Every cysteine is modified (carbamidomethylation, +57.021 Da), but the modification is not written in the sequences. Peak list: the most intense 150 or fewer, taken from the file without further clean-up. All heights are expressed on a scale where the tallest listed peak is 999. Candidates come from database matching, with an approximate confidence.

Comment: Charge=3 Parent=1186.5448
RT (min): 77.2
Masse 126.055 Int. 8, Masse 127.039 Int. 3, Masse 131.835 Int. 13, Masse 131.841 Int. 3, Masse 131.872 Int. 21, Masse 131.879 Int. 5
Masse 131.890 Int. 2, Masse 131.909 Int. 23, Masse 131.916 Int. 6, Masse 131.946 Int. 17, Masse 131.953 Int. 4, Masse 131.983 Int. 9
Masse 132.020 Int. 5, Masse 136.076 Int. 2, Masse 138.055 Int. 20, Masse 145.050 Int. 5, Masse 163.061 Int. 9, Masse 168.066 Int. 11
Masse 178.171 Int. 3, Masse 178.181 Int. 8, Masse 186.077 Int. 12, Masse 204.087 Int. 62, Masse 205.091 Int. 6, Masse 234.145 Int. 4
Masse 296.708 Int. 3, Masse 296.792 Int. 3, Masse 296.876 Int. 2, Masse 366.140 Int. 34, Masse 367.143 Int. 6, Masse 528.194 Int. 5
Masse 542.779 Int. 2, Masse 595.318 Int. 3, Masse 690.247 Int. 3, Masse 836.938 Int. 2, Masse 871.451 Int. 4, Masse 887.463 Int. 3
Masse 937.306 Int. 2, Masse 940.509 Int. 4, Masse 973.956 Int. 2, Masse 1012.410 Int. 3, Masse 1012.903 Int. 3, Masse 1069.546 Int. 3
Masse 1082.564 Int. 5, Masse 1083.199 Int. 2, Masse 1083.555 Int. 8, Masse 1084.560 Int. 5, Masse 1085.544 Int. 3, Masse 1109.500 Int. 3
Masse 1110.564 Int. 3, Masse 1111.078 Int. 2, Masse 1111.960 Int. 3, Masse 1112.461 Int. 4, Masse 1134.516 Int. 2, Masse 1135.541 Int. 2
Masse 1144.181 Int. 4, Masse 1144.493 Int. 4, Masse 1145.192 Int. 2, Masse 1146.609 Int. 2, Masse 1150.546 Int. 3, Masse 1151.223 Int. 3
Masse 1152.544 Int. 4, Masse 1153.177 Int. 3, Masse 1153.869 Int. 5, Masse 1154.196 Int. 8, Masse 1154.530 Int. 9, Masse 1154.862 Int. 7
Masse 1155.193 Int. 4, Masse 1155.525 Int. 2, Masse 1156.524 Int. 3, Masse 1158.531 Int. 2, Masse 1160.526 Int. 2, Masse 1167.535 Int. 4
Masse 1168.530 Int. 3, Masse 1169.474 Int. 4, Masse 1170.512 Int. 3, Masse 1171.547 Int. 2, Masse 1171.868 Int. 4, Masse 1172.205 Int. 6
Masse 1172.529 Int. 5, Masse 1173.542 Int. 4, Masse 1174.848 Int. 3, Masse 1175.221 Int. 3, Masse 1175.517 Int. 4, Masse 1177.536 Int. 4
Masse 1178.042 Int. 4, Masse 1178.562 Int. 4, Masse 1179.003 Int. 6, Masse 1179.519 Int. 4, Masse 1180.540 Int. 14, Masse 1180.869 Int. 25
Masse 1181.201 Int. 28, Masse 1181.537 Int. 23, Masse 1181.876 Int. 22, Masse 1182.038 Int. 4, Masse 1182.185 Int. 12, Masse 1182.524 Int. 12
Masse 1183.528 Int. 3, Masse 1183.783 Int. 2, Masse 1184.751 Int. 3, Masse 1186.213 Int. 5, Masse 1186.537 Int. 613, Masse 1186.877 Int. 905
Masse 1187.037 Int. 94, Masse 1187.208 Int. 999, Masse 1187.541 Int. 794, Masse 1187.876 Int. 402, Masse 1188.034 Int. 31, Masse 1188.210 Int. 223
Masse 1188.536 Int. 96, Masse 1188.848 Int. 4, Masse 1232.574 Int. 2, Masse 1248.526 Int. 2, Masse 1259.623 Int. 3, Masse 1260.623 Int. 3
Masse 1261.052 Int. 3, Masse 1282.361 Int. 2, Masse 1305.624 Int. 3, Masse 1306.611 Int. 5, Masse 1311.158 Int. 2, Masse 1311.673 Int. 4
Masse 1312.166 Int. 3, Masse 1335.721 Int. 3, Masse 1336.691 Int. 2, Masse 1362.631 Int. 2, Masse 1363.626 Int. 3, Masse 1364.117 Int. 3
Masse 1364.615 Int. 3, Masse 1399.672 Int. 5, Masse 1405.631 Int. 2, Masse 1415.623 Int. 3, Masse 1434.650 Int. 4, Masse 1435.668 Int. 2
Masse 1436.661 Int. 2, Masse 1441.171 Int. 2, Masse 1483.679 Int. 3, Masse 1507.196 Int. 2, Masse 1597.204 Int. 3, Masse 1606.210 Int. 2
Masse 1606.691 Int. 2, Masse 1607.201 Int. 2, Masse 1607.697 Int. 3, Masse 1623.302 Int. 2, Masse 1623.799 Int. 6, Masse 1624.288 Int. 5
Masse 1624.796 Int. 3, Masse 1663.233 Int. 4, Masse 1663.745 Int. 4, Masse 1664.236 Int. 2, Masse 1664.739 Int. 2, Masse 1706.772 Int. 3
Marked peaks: {"234.15": "y2", "836.94": "y18 2+", "887.46": "y19 2+", "1110.56": "y23 2+", "1311.16": "y26 2+", "937.31": "b7", "1111.96": "b18 2+", "1597.20": "b30-H2O 2+", "1180.54": "precursor-H2O 3+", "1186.54": "precursor 3+", "1112.46": "b18 2+ iso1", "1180.87": "precursor-H2O 3+ iso1", "1181.20": "precursor-H2O 3+ iso2", "1181.54": "precursor-H2O 3+ iso3", "1186.88": "precursor 3+ iso1", "1187.21": "precursor 3+ iso2", "1187.54": "precursor 3+ iso3"}
Best match: KECEN[+0.9840]CDCLQGFQ[+0.9840]LTHSLGGGTGSGMGTLLISK [20%] or KECENCDCLQ[+0.9840]GFQ[+0.9840]LTHSLGGGTGSGMGTLLISK [10%] or another sequence or form [70%]
Neutral mass: 3556.613 Da

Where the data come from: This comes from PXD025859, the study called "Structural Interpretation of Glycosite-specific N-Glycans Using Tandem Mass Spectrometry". Sample details: organism: Mus musculus; material: brain; treatment: sialidase. Proteins were digested with trypsin. Spectra were acquired by HCD fragmentation; the instrument was Orbitrap Fusion Lumos.